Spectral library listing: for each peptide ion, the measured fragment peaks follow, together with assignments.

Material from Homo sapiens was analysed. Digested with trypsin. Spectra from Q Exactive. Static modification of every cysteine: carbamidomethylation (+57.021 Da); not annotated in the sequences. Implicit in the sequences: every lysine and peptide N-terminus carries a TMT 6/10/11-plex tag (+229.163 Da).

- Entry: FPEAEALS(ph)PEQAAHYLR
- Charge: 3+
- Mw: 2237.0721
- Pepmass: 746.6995
# mz  relative abundance  Ion
110.071  3416  imm. H
120.081  2466  imm. F
136.075  1682  imm. Y
139.086  1265
167.081  4885
169.133  858
175.118  4355  y1
195.076  1066
197.128  888
199.107  1364  int PE-CO
201.086  1099  int EA
209.102  825  int AH
227.101  1674  int PE
230.169  10000  tag ion
248.180  2040
252.170  1586
296.123  1304
301.128  1316  int HY
343.253  1666
349.243  1879  a1
372.165  1199  int AHY
376.275  3767
377.237  6943  b1
433.296  1412
451.264  1901  y3
473.328  1031
588.325  1561  y4
590.371  1094
603.331  5249  b3
646.375  956  a4
659.359  2375  y5
674.368  4343  b4
730.396  2671  y6
775.417  1434  a5
803.410  6836  b5
846.451  1155  a6
858.455  2886  y7
874.448  4058  b6
987.496  1871  y8
1266.659  893  y11-H3PO4
Confidence: 99%

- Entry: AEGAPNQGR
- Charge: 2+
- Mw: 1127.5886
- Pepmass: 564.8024
# mz  relative abundance  Ion
110.071  2185
112.087  1078  imm. R-NH3
113.826  800
115.086  1118
116.071  759
156.188  778
158.092  2052  y1-NH3
175.119  3263  y1
176.159  976
186.370  803
212.103  1850  int PN
229.129  1295
230.170  8772  tag ion
273.213  1433  a1
301.206  1822  b1
340.162  1420  int PNQ
380.156  1121
397.183  980  int PNQG
430.250  1589  b2
487.270  5417  b3
501.324  2643
511.267  862
530.312  3480  a4
549.822  776
554.269  2717  y5-NH3
558.308  10000  b4
571.298  1093  y5
642.335  1243  y6
699.353  4222  y7
743.395  815
759.286  946
769.405  1582  b6
828.399  1043  y8
899.435  1022
953.447  1087
954.454  1283
967.006  785
970.470  2689
971.466  5525
1075.719  920
Confidence: 99%

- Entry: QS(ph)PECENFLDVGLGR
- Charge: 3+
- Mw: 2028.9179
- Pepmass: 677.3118
# mz  relative abundance  Ion
115.086  866
120.081  10000  imm. F
133.043  1956  imm. C(cam)
136.075  840
143.117  767
158.092  1667  y1-NH3
175.119  2168  y1
181.060  1068
187.108  1093
192.102  794
199.071  1013
215.114  1689  y2-NH3
226.082  1075
230.170  4167  tag ion
232.140  1171  y2
233.164  945
234.123  786
240.144  1586
248.181  842
248.657  4375
272.124  1183  int DVG
290.080  862  int EC
351.121  1147
358.229  2278  b1
376.276  1636
385.219  918  y4-NH3
402.245  3591  y4
427.250  7622  b2-H3PO4
501.314  7490  y5
524.303  1032  b3-H3PO4
525.227  1182  b2
616.341  5757  y6
625.353  1252
653.345  2517  b4-H3PO4
671.357  955
729.424  3030  y7
751.321  2188  b4
876.494  1149  y8
973.509  802  y9-NH3
1056.464  920  b7-H3PO4
Confidence: 99%

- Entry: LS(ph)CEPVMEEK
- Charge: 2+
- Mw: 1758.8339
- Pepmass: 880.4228
# mz  relative abundance  Ion
110.071  810
138.054  495
169.133  492
170.081  410
175.119  601
175.156  490
176.159  902
188.159  1591
197.128  397
198.076  1153
230.170  10000  tag ion
248.180  1256
273.212  385
297.144  529
315.259  1427  a1
343.253  1174  b1
345.196  1547
376.275  2811  y1
412.274  1427  b2-H3PO4
487.307  327  y2-H2O
505.317  902  y2
544.310  506
572.304  639  b3-H3PO4
634.359  652  y3
673.350  846
691.361  349
701.346  884  b4-H3PO4
719.359  487
765.402  819  y4
831.936  1709
840.940  1091
869.474  378
897.470  338  b6-H3PO4
898.473  357  b6-H3PO4 13C
961.520  1188  y6
962.524  1355  y6 13C
1320.617  479
1504.743  807
1522.746  384
1523.748  484
Confidence: 99%

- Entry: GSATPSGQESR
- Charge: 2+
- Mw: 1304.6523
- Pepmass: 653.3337
# mz  relative abundance  Ion
112.087  1271  imm. R-NH3
123.927  1191
139.701  1433
156.934  1331
158.092  2864  y1-NH3
161.680  1149
175.119  5201  y1
176.161  1314
188.160  1654
198.237  1525
198.246  1299
220.642  1302
230.170  6060  tag ion
245.124  2189  y2-NH3
262.151  5168  y2
263.099  1465
314.326  1228
374.224  2484  b2
417.266  1460  a3
428.188  1221
445.259  2593  b3
496.464  1282
502.282  1469
546.309  6959  b4
615.331  1747
716.531  1383
743.328  2025  y7-NH3
747.595  1387
760.361  2900  y7
787.413  1761  b7
1076.494  2785
1130.523  1829
1147.530  6276
1148.529  10000
Confidence: 99%

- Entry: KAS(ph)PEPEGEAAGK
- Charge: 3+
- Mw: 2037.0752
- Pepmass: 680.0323
# mz  relative abundance  Ion
110.071  965
175.156  1199
176.159  1954
188.159  1490
199.107  1544  int PE-CO
227.102  1538  int PE
230.170  10000  tag ion
248.180  1559
280.220  1836
284.124  926  int PEG
294.217  1610  b1(2+)
315.738  2050
329.736  1300  b2(2+)
359.254  948
364.246  7666  b3-H3PO4(2+)
373.252  2247
376.275  2652  y1
398.775  1394
412.772  997  b4-H3PO4(2+)
433.297  4530  y2
463.296  3190
472.301  1516
473.327  1728
477.294  3302  b5-H3PO4(2+)
486.299  1731
504.333  3493  y3
545.276  845
570.360  947
575.371  3658  y4
587.427  2168  b1
602.369  868
673.334  965
704.413  838  y5
727.485  1630  b3-H3PO4
761.434  3374  y6
890.476  952  y7
891.997  915
925.586  882
953.580  1162  b5-H3PO4
987.528  3454  y8
Confidence: 99%